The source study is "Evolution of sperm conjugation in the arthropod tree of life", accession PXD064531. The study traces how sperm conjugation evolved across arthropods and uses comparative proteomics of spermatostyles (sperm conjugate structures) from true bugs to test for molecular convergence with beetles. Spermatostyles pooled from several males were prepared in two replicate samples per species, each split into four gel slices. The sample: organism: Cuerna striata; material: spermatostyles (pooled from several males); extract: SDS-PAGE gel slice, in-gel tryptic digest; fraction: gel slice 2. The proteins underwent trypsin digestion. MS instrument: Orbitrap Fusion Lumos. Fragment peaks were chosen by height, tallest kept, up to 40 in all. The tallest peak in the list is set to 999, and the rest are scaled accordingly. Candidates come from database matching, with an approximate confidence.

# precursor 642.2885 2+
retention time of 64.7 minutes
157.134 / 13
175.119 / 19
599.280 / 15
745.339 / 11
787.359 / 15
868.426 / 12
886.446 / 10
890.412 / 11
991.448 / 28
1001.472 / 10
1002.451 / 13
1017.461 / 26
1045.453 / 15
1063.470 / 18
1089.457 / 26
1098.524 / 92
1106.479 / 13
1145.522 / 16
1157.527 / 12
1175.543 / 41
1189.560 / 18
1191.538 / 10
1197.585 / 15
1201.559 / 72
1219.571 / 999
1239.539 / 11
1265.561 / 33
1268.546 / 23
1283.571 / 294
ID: unassigned
Precursor neutral mass: 1282.562 Da